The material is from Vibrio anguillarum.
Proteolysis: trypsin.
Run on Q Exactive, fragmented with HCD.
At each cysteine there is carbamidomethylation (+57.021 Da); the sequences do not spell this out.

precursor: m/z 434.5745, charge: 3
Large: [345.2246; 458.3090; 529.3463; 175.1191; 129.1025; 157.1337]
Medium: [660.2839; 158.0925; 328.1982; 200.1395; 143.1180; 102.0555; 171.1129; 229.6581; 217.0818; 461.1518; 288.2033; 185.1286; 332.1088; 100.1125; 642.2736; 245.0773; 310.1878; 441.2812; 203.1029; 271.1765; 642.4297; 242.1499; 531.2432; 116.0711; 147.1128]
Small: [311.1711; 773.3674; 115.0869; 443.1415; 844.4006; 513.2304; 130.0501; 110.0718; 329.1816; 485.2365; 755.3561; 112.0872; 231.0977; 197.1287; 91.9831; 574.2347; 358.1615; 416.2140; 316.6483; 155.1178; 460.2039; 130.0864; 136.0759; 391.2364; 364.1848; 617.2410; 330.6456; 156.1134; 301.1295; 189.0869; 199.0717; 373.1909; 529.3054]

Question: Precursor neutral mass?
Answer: 1300.702 Da. Working: subtract the proton mass 1.00728 from the m/z, then multiply by 3.

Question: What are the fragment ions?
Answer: 175.1191 -> y1, 288.2033 -> y2, 345.2246 -> y3, 458.3090 -> y4, 229.6581 -> y4^2, 529.3463 -> y5, 642.4297 -> y6, 200.1395 -> b2, 416.2140 -> b4, 531.2432 -> b5, 660.2839 -> b6, 330.6456 -> b6^2, 773.3674 -> b7, 844.4006 -> b8, 158.0925 -> y1-NH3, 271.1765 -> y2-NH3, 328.1982 -> y3-NH3, 441.2812 -> y4-NH3, 513.2304 -> b5-H2O, 642.2736 -> b6-H2O, 755.3561 -> b7-H2O, 143.1180 -> int LG-CO, 157.1337 -> int LA-CO, 171.1129 -> int LG, 185.1286 -> int LA, 189.0869 -> int SE-CO, 199.0717 -> int SE-H2O, 217.0818 -> int SE, 242.1499 -> int ALG, 245.0773 -> int ED, 332.1088 -> int SED, 358.1615 -> int DEL, 460.2039 -> int KSED, 461.1518 -> int SEDE, 102.0555 -> E immonium, 112.0872 -> R-NH3 immonium

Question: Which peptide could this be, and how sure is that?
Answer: AKSEDELALGLR
Est. probability: 0.95